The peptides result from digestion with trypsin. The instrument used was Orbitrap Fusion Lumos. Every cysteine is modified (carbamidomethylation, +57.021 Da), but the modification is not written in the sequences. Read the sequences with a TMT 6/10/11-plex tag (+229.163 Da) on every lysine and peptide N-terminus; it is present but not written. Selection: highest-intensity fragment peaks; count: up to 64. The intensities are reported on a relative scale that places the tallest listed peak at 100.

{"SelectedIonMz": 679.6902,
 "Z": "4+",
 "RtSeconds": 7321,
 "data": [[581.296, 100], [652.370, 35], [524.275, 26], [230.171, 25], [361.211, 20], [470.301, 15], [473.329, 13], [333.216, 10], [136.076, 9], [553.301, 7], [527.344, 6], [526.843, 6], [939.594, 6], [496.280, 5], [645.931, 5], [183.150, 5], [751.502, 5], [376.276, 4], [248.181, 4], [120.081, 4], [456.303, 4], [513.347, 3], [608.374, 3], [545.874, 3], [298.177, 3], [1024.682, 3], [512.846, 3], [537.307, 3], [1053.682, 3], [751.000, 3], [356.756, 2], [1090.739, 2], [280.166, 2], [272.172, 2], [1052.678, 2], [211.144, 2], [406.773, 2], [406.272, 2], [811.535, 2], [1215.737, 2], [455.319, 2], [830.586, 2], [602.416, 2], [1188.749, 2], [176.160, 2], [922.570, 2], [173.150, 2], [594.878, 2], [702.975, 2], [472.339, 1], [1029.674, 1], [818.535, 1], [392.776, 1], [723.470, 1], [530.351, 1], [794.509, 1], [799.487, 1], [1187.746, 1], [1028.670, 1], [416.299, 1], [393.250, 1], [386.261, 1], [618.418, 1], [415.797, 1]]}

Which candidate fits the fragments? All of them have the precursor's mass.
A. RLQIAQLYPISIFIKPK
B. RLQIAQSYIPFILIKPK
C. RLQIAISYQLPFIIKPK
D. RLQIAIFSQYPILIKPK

RLQIAQLYPISIFIKPK, labeled A. How many b and y ions match? 18 for A, 9 for B, 8 for C and 7 for D.

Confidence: 99%
Ions assigned: {"y1": 376.28, "y2": 473.33, "y3": 830.59, "y3(2+)": 415.80, "y4(2+)": 472.34, "y5": 1090.74, "y5(2+)": 545.87, "y6(2+)": 602.42, "y7(2+)": 645.93, "y9(2+)": 751.00, "b5": 811.54, "b5(2+)": 406.27, "b6": 939.59, "b6(2+)": 470.30, "b7": 1052.68, "b7(2+)": 526.84, "b8": 1215.74, "b8(2+)": 608.37, "y2-H2O": 455.32, "y2-NH3": 456.30, "b4-NH3": 723.47, "b5-NH3": 794.51, "b6-NH3": 922.57, "a7": 1024.68, "a8": 1187.75, "internal-PIS-H2O": 280.17, "internal-PIS": 298.18, "internal-FIK": 618.42, "immonium F": 120.08, "immonium Y": 136.08, "cleaved tag": 230.17, "b5(2+) iso1": 406.77, "b7(2+) iso1": 527.34, "b7 iso1": 1053.68, "a8 iso1": 1188.75}